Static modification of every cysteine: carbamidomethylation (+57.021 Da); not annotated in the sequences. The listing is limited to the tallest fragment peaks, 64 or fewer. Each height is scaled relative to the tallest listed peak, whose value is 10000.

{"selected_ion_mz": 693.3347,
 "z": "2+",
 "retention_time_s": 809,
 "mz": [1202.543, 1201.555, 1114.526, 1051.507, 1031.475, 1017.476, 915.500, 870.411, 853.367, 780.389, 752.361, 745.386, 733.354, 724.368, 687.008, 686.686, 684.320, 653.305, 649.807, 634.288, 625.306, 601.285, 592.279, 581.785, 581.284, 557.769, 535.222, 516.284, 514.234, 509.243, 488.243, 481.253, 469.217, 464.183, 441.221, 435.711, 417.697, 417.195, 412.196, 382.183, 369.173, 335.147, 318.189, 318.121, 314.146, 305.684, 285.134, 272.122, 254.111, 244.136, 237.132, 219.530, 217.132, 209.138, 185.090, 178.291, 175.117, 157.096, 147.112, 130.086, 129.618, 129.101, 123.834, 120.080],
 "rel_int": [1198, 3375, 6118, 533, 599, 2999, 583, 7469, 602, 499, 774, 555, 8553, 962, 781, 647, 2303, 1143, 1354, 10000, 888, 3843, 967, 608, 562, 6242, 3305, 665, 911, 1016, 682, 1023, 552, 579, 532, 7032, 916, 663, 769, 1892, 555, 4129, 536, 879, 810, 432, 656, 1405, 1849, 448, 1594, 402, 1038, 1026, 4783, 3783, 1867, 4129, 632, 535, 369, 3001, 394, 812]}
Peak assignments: {"175.117": "y1", "335.147": "y2", "464.183": "y3", "535.222": "y4", "634.288": "y5", "733.354": "y6", "870.411": "y7", "435.711": "y7^2", "1017.476": "y8", "509.243": "y8^2", "1114.526": "y9", "557.769": "y9^2", "1201.555": "y10", "601.285": "y10^2", "649.807": "y11^2", "185.090": "b2", "272.122": "b3", "369.173": "b4", "653.305": "b6", "752.361": "b7", "1051.507": "b10", "318.121": "y2-17", "592.279": "y10-18^2", "254.111": "b3-18", "157.096": "a2", "724.368": "a7", "684.320": "parent-18^2", "209.138": "internal-HV-28", "237.132": "internal-HV", "382.183": "internal-PFH", "120.080": "imm(F)"}
Matches: {"SPSPFHVVAECR": "99%"}
Chemical formula: C60H92N18O18S
Calculated monoisotopic mass: 1384.6558 Da
Precursor error: -0.7 ppm
Bonds covered: 11 of 11
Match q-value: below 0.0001

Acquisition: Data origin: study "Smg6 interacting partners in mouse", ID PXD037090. Taxon: Mus musculus. Conditions of this sample: material: chromatoid body from testis; genotype: control (Smg6 floxed, Ngn3-Cre negative); extract: DDX4 immunoprecipitation (chromatoid body isolation). Digestion: trypsin. MS/MS on LTQ Orbitrap Elite, fragmentation by HCD.